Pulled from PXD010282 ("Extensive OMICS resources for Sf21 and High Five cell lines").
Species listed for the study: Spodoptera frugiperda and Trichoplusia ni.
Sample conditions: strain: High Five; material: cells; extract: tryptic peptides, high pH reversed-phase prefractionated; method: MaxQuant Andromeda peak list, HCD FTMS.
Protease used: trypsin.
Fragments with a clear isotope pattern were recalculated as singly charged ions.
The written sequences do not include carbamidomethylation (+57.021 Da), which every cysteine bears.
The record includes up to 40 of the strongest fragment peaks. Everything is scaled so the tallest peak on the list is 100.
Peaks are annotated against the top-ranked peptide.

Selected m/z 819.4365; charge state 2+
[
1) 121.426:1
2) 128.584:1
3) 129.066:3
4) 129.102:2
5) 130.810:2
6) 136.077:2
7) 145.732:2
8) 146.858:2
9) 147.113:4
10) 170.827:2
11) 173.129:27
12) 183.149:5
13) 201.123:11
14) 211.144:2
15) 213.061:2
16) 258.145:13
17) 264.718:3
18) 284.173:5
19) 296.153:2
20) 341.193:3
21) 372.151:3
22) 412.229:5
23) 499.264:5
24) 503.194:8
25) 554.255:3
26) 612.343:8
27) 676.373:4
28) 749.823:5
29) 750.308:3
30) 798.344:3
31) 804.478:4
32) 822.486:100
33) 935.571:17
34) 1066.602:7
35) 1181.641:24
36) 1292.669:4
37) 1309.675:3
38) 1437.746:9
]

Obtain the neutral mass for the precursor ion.
It comes to 1636.858 Da, via (m/z − 1.00728) × 2.

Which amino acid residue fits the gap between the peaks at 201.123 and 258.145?
Spacing 57.022 -> glycine (G), residue mass 57.021.

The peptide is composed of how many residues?
Its length is 16 residues.

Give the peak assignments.
y1 +K (147.113), y2 +H (284.173), y3 +G (341.193), y4 +A (412.229), y5 +S (499.264), y6 +L (612.343), y8 +PI (822.486), y9 +I (935.571), y10 +M (1066.602), y11 +D (1181.641), y12 +Q (1309.675), y14 +GA (1437.746), b2 +TV (201.123), b3 +G (258.145), y1-H2O (129.102), y8-H2O (804.478), y12-NH3 (1292.669), b6-H2O (554.255), a2 (173.129), internal-GA (129.066), internal-IP-CO (183.149), internal-IP (211.144), internal-GAQD (372.151)

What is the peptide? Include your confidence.
#1 TVGAQDMIPILSAGHK (0.99)

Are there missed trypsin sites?
Missed cleavages: none.

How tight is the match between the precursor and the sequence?
By calculation the m/z is 819.4376, which means an error of -1.4 ppm.

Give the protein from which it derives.
Beta-hexosaminidase (LOC113498601, A0A7E5W1I2, Trichoplusia ni), residues 408 to 423.